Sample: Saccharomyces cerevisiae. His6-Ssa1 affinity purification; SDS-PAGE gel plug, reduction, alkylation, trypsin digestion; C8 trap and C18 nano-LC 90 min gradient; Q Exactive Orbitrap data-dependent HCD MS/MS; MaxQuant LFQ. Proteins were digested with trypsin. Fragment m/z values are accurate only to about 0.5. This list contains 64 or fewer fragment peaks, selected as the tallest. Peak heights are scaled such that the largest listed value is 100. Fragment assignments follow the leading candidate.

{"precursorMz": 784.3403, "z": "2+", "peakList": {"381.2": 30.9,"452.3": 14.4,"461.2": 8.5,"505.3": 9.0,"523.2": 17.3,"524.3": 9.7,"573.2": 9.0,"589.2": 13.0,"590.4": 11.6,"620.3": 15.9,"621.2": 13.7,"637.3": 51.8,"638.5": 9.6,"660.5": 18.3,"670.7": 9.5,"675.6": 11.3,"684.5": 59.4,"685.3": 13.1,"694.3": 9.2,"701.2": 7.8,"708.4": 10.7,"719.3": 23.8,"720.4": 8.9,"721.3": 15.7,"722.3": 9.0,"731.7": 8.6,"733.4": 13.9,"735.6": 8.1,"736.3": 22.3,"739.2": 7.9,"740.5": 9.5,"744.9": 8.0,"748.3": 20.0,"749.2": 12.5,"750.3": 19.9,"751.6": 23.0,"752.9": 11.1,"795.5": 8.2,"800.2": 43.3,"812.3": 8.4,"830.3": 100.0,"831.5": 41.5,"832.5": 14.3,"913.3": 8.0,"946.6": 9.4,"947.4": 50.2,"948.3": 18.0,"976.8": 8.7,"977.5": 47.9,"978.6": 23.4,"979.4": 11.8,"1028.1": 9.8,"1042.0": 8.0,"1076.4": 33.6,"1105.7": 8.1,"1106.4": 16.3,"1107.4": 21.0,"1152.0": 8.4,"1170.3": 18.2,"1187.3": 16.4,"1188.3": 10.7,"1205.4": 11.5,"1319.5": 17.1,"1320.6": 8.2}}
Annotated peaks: 381.2: y(3) | 452.3: y(4) | 523.2: y(5) | 620.3: y(6)-17 | 621.2: b(5) | 637.3: y(6) | 638.5: y(6) isotope | 660.5: y(11)^2 | 750.3: b(6)-18 | 800.2: y(7) | 913.3: b(7)-18 | 947.4: y(8) | 948.3: y(8) isotope | 1076.4: y(9) | 1205.4: y(10) | 1319.5: y(11) | 1320.6: y(11) isotope
Possible peptides:
  TFNEEFYNAASM(+15.99)K | 99%
Mods: oxidation on M12; Chemical formula: C69H98N16O24S; Theoretical neutral mass: 1566.6661 Da; Explained intensity: 33%; Bonds covered: 9 of 12; Species: Saccharomyces cerevisiae; Residues whose order the peaks leave open: T1-F2, S11-K13